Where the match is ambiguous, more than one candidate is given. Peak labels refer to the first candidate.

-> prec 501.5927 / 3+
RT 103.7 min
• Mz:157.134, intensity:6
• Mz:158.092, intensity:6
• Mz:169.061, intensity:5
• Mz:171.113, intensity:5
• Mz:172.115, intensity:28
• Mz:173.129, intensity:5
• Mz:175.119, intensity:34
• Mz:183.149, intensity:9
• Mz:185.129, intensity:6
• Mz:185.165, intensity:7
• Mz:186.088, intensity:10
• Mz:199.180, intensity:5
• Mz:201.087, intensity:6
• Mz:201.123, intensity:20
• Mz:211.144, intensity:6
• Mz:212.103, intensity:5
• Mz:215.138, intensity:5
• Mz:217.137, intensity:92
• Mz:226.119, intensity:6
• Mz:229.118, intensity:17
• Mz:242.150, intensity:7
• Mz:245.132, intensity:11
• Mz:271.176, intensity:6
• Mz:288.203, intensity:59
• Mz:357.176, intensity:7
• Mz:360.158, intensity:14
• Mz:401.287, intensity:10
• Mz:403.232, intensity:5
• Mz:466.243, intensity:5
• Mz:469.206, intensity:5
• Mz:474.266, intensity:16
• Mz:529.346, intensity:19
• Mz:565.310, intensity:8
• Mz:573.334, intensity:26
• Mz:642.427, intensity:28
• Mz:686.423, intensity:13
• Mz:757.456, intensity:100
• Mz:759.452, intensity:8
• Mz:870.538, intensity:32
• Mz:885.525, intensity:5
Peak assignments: internal AL-28 (157.134), a2 (158.092), b2-17 (169.061), internal VA (171.113), y1 (175.119), internal AL (185.129), b2 (186.088), internal AE (201.087), internal DL-28 (201.123), internal DL (229.118), y2-17 (271.176), y2 (288.203), y3 (403.232), b5-18 (469.206), y4 (474.266), y5 (573.334), y6 (686.423), y7 (757.456), y8 (885.525)
Likeliest peptide: ANAETMQALVADLR [0.99]
Formula: C62H107N19O22S
Calculated monoisotopic mass: 1501.7559 Da
Error: +0.3 ppm
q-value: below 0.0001
Protein: Acetyl/propionyl-CoA carboxylase,carboxyltransferase subunit (accB, Q1LQT1)
Residues: 17-30
Species: Cupriavidus metallidurans
Neutral mass: 1501.756 Da
Apparently also in the isolation window: MLDIQLLR, 2+, precursor 501.29. Ions: b2 (245.132), b3 (360.158), y3 (401.287), y4 (529.346), y5 (642.427), y7 (870.538)

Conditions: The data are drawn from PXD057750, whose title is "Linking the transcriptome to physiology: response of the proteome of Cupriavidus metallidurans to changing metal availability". The origin of the sample is Cupriavidus metallidurans CH34. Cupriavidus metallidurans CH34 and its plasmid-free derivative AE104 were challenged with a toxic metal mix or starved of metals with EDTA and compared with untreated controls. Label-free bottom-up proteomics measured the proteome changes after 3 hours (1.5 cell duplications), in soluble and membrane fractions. Recorded for this sample: medium: Tris-buffered mineral salt medium with sodium gluconate. The protease here was trypsin. Run on Orbitrap Exploris 480, fragmented with HCD.